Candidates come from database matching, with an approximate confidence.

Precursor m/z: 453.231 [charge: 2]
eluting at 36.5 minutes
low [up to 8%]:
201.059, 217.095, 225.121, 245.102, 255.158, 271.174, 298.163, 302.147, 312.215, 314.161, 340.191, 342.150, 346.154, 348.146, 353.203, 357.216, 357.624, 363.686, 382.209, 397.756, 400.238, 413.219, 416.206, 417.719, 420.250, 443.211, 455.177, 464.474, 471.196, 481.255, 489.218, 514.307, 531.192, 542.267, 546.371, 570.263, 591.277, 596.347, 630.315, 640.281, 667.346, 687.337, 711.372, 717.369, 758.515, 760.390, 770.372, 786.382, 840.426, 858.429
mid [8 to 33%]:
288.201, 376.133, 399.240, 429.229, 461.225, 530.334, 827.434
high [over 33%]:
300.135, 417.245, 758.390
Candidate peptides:
#1 FN(-17.03)MIEIR (confidence 0.30)
Neutral mass: 904.447 Da
Peak assignments: y2 = 288.201 | y3 = 417.245 | y4 = 530.334 | y6 = 758.390 | b3 = 376.133 | b4 = 489.218 | y2-NH3 = 271.174 | y3-H2O = 399.240 | a2 = 217.095 | a4 = 461.225 | internal N(-17.03)MI = 342.150

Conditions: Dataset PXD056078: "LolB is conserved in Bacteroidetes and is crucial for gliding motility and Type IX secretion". In terms of species, the sample is from Flavobacterium johnsoniae. The proteins underwent trypsin digestion. The experiment used timsTOF Pro as its mass spectrometer.